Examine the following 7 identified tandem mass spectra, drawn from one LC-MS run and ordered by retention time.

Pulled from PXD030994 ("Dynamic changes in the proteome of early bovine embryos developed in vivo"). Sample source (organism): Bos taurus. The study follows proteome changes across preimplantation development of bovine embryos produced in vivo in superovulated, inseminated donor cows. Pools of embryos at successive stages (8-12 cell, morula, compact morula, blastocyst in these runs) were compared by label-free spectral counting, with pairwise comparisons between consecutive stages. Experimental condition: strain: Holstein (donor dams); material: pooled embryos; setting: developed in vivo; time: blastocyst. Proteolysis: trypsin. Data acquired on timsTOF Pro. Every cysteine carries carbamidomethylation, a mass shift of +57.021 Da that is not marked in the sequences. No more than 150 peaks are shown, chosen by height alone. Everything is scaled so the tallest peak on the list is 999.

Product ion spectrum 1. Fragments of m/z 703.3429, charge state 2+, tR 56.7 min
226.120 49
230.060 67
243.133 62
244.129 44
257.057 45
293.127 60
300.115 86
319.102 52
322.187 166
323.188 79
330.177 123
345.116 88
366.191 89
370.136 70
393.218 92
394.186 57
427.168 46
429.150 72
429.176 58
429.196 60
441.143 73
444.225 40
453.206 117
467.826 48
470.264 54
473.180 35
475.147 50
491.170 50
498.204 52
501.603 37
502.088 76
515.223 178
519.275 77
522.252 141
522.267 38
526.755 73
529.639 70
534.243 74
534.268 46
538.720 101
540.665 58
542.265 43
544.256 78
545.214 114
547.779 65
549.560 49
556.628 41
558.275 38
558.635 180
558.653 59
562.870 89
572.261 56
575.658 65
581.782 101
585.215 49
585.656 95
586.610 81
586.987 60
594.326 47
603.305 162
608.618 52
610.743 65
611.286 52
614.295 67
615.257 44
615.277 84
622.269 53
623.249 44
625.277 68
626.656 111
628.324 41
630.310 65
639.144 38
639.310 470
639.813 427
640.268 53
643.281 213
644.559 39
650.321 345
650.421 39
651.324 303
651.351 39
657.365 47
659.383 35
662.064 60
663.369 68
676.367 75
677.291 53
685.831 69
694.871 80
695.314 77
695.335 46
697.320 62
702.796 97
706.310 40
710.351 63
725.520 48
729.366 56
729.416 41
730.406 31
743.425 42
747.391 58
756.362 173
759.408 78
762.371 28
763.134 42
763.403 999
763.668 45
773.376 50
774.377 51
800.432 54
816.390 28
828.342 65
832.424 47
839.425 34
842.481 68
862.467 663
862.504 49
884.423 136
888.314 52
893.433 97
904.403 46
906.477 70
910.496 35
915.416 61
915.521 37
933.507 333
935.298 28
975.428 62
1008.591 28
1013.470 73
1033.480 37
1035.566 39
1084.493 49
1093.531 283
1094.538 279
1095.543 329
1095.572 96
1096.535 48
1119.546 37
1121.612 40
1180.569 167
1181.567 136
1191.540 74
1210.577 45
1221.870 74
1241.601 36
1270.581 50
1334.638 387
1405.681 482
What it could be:
1. AGPSCAVLQEAFR: 0.99
Share of listed intensity explained: 48%
Neutral mass: 1404.671 Da
Peak identities:
- 226.12: b3
- 319.10: internal SCA
- 322.19: y2
- 323.19: y2 13C
- 393.22: y3
- 444.23: internal CAVL
- 473.18: b5
- 515.22: internal PSCAV
- 522.27: y4
- 581.78: y10-H2O++
- 625.28: b7-H2O
- 630.31: y11-H2O++
- 639.31: y11++
- 639.81: y11++ 13C
- 643.28: b7
- 650.32: y5
- 756.36: b8
- 763.40: y6
- 862.47: y7
- 884.42: b9
- 933.51: y8
- 1013.47: b10
- 1084.49: b11
- 1093.53: y9
- 1094.54: y9 13C
- 1095.54: y9 13C2
- 1180.57: y10
- 1181.57: y10 13C
- 1334.64: y12
- 1405.68: precursor

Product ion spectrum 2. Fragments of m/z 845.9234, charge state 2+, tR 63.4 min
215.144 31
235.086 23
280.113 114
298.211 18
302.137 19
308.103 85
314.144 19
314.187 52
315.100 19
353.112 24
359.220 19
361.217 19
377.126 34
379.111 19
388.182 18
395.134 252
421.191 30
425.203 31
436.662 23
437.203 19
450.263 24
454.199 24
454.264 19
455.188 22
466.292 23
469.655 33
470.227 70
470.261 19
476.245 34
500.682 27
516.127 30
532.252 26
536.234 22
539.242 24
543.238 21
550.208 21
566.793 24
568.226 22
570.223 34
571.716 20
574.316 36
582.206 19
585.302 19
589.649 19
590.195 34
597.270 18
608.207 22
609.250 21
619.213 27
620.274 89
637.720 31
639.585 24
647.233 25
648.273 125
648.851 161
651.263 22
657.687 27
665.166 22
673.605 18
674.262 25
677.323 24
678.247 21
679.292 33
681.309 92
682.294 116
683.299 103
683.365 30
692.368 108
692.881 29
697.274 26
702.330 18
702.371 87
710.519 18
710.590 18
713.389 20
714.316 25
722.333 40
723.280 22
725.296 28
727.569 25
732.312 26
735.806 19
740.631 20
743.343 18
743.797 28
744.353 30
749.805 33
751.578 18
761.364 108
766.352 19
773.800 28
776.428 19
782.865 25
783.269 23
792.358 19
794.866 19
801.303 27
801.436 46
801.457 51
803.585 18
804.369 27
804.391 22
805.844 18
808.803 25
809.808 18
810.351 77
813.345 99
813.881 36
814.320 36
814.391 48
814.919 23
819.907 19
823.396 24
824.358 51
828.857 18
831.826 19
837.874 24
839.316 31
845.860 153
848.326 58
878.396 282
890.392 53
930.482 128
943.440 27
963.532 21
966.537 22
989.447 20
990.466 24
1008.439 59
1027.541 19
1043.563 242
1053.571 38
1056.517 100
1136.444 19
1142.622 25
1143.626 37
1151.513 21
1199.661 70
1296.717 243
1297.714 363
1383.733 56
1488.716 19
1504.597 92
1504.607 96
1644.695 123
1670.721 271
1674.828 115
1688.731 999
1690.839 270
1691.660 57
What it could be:
1. CFSPGVIEVQEIQGK: 0.99
Share of listed intensity explained: 32%
Neutral mass: 1689.832 Da
Peak identities:
- 280.11: a2
- 308.10: b2
- 377.13: b3-H2O
- 395.13: b3
- 574.32: y5
- 648.27: b6
- 648.85: y12++
- 683.37: y13-H2O++
- 692.37: y13++
- 702.37: y6
- 743.34: b7-H2O
- 761.36: b7
- 801.44: y7
- 890.39: b8
- 930.48: y8
- 989.45: b9
- 1043.56: y9
- 1142.62: y10
- 1199.66: y11
- 1296.72: y12
- 1297.71: y12 13C
- 1383.73: y13
- 1690.84: precursor

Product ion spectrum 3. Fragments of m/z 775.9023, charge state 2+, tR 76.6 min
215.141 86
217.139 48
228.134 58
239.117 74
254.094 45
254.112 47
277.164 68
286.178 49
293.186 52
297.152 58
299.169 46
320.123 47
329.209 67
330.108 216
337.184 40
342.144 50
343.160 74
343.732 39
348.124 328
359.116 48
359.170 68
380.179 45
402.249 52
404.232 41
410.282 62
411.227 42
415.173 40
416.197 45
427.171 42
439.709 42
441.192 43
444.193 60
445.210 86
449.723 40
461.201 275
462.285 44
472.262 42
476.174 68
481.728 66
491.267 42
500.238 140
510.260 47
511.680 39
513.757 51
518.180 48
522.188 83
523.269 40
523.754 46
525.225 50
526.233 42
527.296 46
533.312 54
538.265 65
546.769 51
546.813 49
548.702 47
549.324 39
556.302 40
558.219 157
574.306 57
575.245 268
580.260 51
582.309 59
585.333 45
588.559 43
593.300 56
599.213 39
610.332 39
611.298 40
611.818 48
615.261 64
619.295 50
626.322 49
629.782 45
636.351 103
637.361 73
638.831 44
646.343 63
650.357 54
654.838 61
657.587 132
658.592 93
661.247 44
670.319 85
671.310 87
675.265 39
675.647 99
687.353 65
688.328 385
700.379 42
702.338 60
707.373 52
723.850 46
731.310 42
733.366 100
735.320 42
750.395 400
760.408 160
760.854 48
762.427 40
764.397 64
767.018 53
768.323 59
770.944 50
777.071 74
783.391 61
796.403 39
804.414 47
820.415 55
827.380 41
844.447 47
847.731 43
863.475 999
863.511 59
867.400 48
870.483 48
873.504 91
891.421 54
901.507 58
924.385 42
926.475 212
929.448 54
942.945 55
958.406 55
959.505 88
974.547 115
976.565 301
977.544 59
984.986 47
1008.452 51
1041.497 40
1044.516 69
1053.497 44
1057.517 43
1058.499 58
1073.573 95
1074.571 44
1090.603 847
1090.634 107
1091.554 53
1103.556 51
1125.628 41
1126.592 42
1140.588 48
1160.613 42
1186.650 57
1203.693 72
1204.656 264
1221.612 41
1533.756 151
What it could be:
1. DTMLNIINSSITTK: 0.90
Share of listed intensity explained: 41%
Protein's organism: Bos taurus
Neutral mass: 1549.790 Da
Peak identities:
- 228.13: internal LN
- 320.12: a3
- 330.11: b3-H2O
- 348.12: b3
- 359.17: internal MLN
- 461.20: b4
- 462.29: y4
- 549.32: y5
- 558.22: b5-NH3
- 575.25: b5
- 636.35: y6
- 670.32: b6-H2O
- 671.31: b6-NH3
- 688.33: b6
- 733.37: y7-NH3
- 750.40: y7
- 783.39: b7-H2O
- 863.48: y8
- 976.57: y9
- 1073.57: y10-NH3
- 1074.57: y10-NH3 13C
- 1090.60: y10
- 1186.65: y11-NH3
- 1203.69: y11

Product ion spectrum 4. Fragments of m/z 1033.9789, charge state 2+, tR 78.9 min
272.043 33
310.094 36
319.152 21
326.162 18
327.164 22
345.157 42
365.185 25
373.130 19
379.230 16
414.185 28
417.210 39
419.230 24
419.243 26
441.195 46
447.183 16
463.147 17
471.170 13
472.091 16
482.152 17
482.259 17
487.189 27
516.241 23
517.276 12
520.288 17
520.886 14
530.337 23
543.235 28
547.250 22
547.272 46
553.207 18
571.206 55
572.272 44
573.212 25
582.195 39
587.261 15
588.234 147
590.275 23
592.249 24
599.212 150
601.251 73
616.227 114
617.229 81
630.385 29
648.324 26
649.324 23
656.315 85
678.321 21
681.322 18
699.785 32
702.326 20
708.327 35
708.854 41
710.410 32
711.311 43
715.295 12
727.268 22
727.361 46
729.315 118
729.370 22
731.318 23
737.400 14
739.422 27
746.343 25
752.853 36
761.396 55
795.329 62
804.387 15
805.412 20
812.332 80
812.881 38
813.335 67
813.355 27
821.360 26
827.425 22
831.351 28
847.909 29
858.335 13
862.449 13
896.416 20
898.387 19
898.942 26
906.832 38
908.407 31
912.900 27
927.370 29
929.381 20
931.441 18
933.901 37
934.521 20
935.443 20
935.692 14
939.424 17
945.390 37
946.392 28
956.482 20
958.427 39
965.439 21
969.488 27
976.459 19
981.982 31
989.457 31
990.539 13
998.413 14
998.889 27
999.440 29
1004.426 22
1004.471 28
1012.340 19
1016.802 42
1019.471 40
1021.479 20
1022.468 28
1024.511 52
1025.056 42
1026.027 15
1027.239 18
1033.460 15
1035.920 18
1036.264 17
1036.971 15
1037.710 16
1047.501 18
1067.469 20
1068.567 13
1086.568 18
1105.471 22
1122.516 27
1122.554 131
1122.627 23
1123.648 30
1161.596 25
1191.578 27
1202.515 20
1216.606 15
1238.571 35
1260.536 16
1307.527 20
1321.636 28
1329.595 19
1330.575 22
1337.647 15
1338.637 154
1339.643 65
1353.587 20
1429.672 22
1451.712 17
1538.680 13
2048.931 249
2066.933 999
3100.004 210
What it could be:
1. QEDGWLTDPYTLTEVDGK: 0.90
Share of listed intensity explained: 38%
Protein's organism: Bos taurus
Neutral mass: 2065.943 Da
Peak identities:
- 373.13: b3
- 547.27: y5
- 588.23: a5
- 599.21: b5-NH3
- 616.23: b5
- 617.23: b5 13C
- 648.32: y6
- 711.31: b6-H2O
- 729.32: b6
- 761.40: y7
- 847.91: y15++
- 862.45: y8
- 896.42: y16-H2O++
- 927.37: b8-H2O
- 945.39: b8
- 946.39: b8 13C
- 1122.55: y10
- 1338.64: y12
- 1339.64: y12 13C
- 1451.71: y13
- 2066.93: precursor

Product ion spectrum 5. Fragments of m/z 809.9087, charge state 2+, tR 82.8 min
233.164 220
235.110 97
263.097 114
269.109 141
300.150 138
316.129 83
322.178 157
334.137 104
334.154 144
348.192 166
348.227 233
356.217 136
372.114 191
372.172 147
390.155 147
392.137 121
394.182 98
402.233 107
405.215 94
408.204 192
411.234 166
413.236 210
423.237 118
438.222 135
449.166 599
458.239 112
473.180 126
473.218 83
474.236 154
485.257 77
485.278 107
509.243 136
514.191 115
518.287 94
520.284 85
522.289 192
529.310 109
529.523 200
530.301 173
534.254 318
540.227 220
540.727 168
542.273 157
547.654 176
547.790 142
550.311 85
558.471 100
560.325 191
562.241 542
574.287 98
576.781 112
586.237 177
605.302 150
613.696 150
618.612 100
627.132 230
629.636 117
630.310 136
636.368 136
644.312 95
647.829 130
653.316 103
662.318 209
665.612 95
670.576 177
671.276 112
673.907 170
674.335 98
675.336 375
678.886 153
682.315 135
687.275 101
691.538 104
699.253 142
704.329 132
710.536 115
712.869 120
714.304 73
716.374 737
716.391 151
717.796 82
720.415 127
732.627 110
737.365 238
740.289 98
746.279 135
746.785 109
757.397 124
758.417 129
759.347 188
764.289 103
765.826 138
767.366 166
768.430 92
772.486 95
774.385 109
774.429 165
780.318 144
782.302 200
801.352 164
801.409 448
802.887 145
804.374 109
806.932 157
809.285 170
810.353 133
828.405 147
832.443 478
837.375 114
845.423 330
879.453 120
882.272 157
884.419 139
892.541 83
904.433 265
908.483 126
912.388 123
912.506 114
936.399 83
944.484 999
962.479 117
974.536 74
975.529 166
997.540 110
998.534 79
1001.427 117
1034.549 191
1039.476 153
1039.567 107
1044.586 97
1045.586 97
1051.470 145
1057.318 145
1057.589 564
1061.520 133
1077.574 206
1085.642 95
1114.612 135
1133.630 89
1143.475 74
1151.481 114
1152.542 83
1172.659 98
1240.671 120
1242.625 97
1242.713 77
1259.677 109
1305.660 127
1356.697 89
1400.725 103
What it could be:
1. DFADILVEPTLEEK: 0.90
Share of listed intensity explained: 25%
Protein's organism: Bos taurus
Neutral mass: 1617.803 Da
Peak identities:
- 235.11: a2
- 316.13: b3-H2O
- 334.14: b3
- 413.24: internal ADIL
- 449.17: b4
- 518.29: y4
- 520.28: y9-H2O++
- 534.25: a5
- 562.24: b5
- 675.34: b6
- 716.37: y6
- 801.41: precursor-NH3++
- 828.41: y7-NH3
- 845.42: y7
- 944.48: y8
- 1039.57: y9-H2O
- 1057.59: y9
- 1356.70: y12

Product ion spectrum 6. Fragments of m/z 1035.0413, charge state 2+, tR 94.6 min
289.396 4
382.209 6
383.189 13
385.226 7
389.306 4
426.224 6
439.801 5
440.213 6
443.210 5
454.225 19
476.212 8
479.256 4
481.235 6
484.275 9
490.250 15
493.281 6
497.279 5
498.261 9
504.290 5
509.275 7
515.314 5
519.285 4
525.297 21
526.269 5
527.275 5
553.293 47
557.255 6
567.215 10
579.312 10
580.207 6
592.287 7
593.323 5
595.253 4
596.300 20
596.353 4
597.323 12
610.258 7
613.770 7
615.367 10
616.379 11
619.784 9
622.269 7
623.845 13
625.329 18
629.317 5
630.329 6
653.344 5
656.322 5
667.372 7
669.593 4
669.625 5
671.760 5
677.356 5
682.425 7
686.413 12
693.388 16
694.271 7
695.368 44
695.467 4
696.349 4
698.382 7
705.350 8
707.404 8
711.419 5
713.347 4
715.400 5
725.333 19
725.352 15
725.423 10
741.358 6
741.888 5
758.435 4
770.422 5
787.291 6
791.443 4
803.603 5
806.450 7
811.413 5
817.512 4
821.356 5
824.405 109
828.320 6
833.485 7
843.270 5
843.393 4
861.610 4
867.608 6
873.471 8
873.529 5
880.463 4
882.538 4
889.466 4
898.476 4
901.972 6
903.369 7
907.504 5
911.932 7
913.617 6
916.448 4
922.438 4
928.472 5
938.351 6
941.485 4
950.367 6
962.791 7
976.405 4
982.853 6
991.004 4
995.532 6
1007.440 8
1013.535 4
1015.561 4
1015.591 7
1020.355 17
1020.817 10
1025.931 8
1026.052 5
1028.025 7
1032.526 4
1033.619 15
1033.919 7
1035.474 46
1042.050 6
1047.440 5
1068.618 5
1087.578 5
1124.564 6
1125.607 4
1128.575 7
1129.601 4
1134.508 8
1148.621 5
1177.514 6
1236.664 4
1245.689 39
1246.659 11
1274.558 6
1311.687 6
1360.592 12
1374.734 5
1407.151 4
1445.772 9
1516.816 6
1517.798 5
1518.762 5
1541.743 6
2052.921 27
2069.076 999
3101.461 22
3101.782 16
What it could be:
1. VPADGLAAEPDSLFALDVLR: 0.90
Share of listed intensity explained: 56%
Protein's organism: Bos taurus
Neutral mass: 2068.068 Da
Peak identities:
- 383.19: b4
- 440.21: b5
- 525.30: a6
- 553.29: b6
- 667.37: a8
- 677.36: b8-H2O
- 686.41: y6
- 695.37: b8
- 824.41: b9
- 833.49: y7
- 928.47: y18-NH3++
- 1015.59: y9-H2O
- 1148.62: y10
- 2069.08: precursor

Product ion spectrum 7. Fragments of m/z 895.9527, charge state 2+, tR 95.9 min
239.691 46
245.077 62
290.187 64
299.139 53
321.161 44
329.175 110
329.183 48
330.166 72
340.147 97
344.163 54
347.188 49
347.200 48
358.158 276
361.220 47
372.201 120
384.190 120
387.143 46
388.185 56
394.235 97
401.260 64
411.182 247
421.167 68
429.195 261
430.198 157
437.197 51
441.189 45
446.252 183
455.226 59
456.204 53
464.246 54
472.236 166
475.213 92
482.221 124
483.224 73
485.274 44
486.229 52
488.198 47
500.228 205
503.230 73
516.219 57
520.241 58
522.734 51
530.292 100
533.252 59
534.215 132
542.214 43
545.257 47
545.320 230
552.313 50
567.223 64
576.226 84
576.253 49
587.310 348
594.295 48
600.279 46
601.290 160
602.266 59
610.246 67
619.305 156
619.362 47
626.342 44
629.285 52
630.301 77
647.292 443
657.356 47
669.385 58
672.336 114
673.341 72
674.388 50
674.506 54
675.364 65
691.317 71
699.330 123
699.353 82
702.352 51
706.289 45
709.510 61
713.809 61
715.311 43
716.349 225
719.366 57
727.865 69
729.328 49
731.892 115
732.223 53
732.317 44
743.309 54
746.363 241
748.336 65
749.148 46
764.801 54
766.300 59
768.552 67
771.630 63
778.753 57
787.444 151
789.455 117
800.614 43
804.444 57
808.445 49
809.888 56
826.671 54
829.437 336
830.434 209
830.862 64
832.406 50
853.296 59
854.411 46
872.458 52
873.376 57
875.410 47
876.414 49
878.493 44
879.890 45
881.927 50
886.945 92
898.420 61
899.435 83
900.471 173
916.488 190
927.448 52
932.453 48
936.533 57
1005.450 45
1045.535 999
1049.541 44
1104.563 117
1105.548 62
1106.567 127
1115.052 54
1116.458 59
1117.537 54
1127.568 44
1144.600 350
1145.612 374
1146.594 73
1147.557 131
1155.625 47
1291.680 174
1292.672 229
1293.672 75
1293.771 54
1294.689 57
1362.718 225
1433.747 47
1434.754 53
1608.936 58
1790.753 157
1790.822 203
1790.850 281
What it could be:
1. EDLAAFVEELEVVEAK: 0.99
Share of listed intensity explained: 40%
Protein's organism: Bos taurus
Neutral mass: 1789.891 Da
Peak identities:
- 245.08: b2
- 329.18: y3-H2O
- 330.17: a3
- 340.15: b3-H2O
- 347.19: y3
- 358.16: b3
- 411.18: b4-H2O
- 429.20: b4
- 430.20: b4 13C
- 446.25: y4
- 472.24: a5
- 482.22: b5-H2O
- 483.22: b5-H2O 13C
- 500.23: b5
- 545.32: y5
- 619.31: a6
- 629.29: b6-H2O
- 647.29: b6
- 746.36: b7
- 787.44: y7
- 875.41: b8
- 876.41: b8 13C
- 886.95: precursor-H2O++
- 916.49: y8
- 1045.54: y9
- 1117.54: b10
- 1127.57: y10-NH3
- 1144.60: y10
- 1145.61: y10 13C
- 1291.68: y11
- 1362.72: y12
- 1433.75: y13
- 1434.75: y13 13C